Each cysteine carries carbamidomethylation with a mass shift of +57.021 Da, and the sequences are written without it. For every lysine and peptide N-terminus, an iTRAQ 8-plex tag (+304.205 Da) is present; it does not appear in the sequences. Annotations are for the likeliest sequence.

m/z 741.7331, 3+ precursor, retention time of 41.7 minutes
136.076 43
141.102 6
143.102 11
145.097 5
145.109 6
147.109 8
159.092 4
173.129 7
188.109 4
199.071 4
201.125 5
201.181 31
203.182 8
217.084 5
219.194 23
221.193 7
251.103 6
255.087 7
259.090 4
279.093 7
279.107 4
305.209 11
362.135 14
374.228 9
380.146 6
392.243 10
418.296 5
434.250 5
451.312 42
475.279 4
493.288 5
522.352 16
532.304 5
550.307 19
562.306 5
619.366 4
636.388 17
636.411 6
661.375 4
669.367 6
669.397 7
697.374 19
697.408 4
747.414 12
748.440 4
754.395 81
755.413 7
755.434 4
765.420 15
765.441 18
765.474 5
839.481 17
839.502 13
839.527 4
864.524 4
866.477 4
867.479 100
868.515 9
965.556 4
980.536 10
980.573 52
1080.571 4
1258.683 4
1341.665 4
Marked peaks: 136.076 = immonium Y, 251.103 = internal YD-CO, 279.093 = internal YD, 305.209 = cleaved tag, 392.243 = b1, 451.312 = y1, 475.279 = b2-H2O, 493.288 = b2, 522.352 = y2, 532.304 = b3-H2O, 550.307 = b3, 619.366 = y3-NH3, 636.388 = y3, 697.374 = b4, 747.414 = y4-H2O, 754.395 = b5, 755.413 = y11-NH3 2+, 765.441 = y4, 839.481 = a6, 864.524 = y5, 867.479 = b6, 965.556 = y6, 980.573 = b7, 1080.571 = y7, 1258.683 = b9, 1341.665 = b10-H2O
Shortlist:
1. STGFGLIYDTVENAK, confident
Modified residues: only the fixed ones | Formula: C86[13C]14H159N23[15N]2O31 | Precursor error: -12.1 ppm | Matched intensity: 64% | Cleavages seen: 14 of 14 | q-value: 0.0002

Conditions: The sample comes from Arachis hypogaea. Sample details: run type: fraction series; material: shell; extract: high-pH reversed-phase peptide fraction; itraq channels: mixed treatment conditions. Digestion: trypsin. Run on TripleTOF 5600.